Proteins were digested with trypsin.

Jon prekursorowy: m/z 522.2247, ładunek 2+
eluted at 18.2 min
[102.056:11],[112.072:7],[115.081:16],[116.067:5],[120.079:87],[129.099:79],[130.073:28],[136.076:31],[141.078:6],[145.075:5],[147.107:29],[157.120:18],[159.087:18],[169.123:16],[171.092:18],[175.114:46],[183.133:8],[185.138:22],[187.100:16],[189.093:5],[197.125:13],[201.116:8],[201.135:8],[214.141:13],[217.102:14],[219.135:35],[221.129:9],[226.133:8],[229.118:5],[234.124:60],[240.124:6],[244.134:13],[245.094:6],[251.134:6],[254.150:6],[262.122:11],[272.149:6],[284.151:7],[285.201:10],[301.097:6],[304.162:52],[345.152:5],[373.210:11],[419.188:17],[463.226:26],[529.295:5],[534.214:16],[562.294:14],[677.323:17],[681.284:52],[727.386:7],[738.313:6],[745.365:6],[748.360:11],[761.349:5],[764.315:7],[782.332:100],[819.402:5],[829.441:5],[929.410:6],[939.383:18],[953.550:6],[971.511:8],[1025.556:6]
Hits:
* NFTFDDER (99%)
Formula: C45H62N12O17; Monoisotopic mass: 1042.4356 Da; Error: -0.7 ppm; Matched intensity: 38%; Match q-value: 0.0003; Order taken from the database: E7-R8
Annotation: 102.056 (imm E), 120.079 (imm F), 234.124 (a2), 245.094 (b2-NH3), 262.122 (b2), 304.162 (y2), 345.152 (b3-H2O), 419.188 (y3), 534.214 (y4), 681.284 (y5), 764.315 (y6-H2O), 782.332 (y6), 929.410 (y7)